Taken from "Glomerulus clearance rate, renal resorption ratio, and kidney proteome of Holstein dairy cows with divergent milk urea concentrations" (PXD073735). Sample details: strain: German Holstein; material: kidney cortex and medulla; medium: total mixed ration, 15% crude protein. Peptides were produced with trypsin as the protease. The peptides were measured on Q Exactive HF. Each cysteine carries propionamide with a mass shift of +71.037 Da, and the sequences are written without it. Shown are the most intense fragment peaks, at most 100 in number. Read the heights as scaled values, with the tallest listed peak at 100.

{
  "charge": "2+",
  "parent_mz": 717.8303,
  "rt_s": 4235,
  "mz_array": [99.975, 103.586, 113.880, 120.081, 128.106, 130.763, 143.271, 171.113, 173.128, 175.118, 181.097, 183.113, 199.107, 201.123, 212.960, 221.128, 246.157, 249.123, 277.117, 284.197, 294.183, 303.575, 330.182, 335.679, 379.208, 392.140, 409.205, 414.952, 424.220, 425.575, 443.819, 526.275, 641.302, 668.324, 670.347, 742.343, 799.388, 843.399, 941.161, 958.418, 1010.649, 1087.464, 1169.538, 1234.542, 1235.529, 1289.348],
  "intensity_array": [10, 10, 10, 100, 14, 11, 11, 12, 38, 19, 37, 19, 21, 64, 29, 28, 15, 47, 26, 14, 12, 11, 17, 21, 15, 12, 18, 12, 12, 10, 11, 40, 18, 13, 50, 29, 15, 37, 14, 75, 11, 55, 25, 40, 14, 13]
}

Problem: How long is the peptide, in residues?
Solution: A total of 12 residues.

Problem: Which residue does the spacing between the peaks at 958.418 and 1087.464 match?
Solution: Peak-to-peak difference 129.046; matches glutamate (E), residue mass 129.043.

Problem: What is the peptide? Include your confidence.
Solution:
  VTFEDTTDFFGR	99%

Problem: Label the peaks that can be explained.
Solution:
m/z 120.081: Imm-F
m/z 958.418: y8
m/z 201.123: b2
m/z 1087.464: y9
m/z 249.123: int TF
m/z 526.275: y4
m/z 1234.542: y10
m/z 173.128: a2
m/z 843.399: y7
m/z 742.343: y6
m/z 221.128: int TF-CO
m/z 277.117: int FE
m/z 175.118: y1
m/z 183.113: b2-H2O
m/z 641.302: y5
m/z 330.182: b3-H2O
m/z 379.208: y3

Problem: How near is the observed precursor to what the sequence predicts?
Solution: The m/z calculates to 717.8304, so the error is -0.2 ppm.

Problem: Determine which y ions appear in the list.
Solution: y1, y3, y4, y5, y6, y7, y8, y9 and y10.